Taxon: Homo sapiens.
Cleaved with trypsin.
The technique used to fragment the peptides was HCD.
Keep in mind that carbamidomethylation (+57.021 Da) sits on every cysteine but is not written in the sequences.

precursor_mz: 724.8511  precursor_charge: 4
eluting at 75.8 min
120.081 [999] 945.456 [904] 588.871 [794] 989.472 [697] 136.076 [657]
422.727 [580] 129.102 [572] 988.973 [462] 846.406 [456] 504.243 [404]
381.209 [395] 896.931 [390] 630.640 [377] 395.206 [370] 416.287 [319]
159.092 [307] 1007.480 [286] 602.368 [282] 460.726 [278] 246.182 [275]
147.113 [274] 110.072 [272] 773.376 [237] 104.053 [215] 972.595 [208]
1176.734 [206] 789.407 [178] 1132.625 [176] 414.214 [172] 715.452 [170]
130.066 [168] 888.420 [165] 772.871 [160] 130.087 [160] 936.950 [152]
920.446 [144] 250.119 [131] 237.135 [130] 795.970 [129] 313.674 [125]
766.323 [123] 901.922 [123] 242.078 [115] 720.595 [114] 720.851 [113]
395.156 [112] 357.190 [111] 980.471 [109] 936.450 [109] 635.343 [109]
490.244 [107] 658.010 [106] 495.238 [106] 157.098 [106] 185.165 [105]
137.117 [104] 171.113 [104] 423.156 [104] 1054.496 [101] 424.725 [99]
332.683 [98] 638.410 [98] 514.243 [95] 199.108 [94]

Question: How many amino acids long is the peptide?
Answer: Residues: 24.

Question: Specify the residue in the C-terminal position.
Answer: The residue is lysine (K).

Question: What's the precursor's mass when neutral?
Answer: The m/z less the proton mass (1.00728), all multiplied by 4, is 2895.375 Da.

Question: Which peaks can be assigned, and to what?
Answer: y1 +K at 147.113, y2 +V at 246.182, y4 +GL at 416.287, y5 +W at 602.368, y6 +L at 715.452, y9 +GSL at 972.595, y10 +C at 1132.625, y11(2+) +H at 635.343, y13(2+) +CD at 772.871, y14(2+) +F at 846.406, y15(2+) +T at 896.931, y16(2+) +P at 945.456, y16(3+) at 630.640, y17(2+) +S at 988.973, y18(2+) +M at 1054.496, b5(2+) at 313.674, b6 +Y at 789.407, b6(2+) at 395.206, b7 +M at 920.446, b7(2+) at 460.726, b8 +S at 1007.480, b8(2+) at 504.243, y1-H2O at 129.102, y1-NH3 at 130.087, y15-NH3(2+) at 888.420, y16-H2O(2+) at 936.450, y16-NH3(2+) at 936.950, b8-H2O at 989.472, b8-H2O(2+) at 495.238, parent-NH3(4+) at 720.595, internal-GL at 171.113, internal-PT at 199.108, internal-VH at 237.135, internal-LWG at 357.190, internal-VHNY at 514.243, M immonium at 104.053, H immonium at 110.072, F immonium at 120.081, Y immonium at 136.076, W immonium at 159.092, parent-NH3(4+) 13C at 720.851, y13(2+) 13C at 773.376

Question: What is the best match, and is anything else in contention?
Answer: FKVHNYMSPTFCDHCGSLLWGLVK - very strong

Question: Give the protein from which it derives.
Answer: Protein kinase C delta type (PRKCD, Q05655), residues 233 to 256.

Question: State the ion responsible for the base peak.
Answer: The signal at m/z 120.081 corresponds to F immonium, namely the immonium ion of phenylalanine.

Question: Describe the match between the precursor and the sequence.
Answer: Since the calculated m/z is 724.8487, the error works out to +3.2 ppm.